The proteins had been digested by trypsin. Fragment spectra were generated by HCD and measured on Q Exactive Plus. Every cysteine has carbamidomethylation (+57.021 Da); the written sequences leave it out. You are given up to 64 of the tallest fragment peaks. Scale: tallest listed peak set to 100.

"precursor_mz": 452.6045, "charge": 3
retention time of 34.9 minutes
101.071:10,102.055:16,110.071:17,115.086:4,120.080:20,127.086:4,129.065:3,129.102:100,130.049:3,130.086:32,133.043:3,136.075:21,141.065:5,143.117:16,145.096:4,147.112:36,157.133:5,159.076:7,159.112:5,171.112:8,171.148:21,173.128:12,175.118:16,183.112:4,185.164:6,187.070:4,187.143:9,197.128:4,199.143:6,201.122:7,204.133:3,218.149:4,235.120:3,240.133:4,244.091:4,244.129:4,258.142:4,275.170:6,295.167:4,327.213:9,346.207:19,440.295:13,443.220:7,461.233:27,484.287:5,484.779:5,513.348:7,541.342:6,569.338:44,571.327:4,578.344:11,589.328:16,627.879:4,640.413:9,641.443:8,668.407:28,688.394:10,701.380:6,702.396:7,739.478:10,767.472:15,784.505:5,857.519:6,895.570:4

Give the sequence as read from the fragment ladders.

The precursor ion (m/z 452.6045, charge 3+) has a neutral mass of 1354.792 Da.

y fragments, read from the C-terminus, starting with one water and one proton (19.018):
y1 147.112: +128.094 = K
y2 218.149: +71.037 = A
y3 275.170: +57.021 = G
y4 346.207: +71.037 = A
y5 461.233: +115.026 = D
y6 589.328: +128.095 = K
y7 688.394: +99.066 = V
Step from the final y ion to the whole peptide (MH+): 667.40 = unidentified residues

b ladder from the N-terminus, baseline proton = 1.007:
b 327.213: +326.206 = unidentified residues
b 440.295: +113.082 = L/I
b 569.338: +129.043 = E
b 668.407: +99.069 = V
b 767.472: +99.065 = V
b 895.570: +128.098 = K

Combined: (326.206 Da)LEVVKDAGAK. These steps give only the mass of each gap. I and L are not distinguished.

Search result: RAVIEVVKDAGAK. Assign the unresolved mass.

326.206 = RAV (calculated 326.207)
Total: 1354.793 Da calculated, 1354.792 Da from the precursor.

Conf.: very strong, 99%
Peak labels: 147.112: y_1 +K, 218.149: y_2 +A, 275.170: y_3 +G, 346.207: y_4 +A, 461.233: y_5 +D, 589.328: y_6 +K, 295.167: y_6(2+), 688.394: y_7 +V, 327.213: b_3 +RAV, 440.295: b_4 +I, 569.338: b_5 +E, 668.407: b_6 +V, 767.472: b_7 +V, 895.570: b_8 +K, 129.102: y_1-H2O, 130.086: y_1-NH3, 201.122: y_2-NH3, 258.142: y_3-NH3, 443.220: y_5-H2O, 541.342: a_5, 640.413: a_6, 739.478: a_7, 244.091: internal DAG, 102.055: imm(E)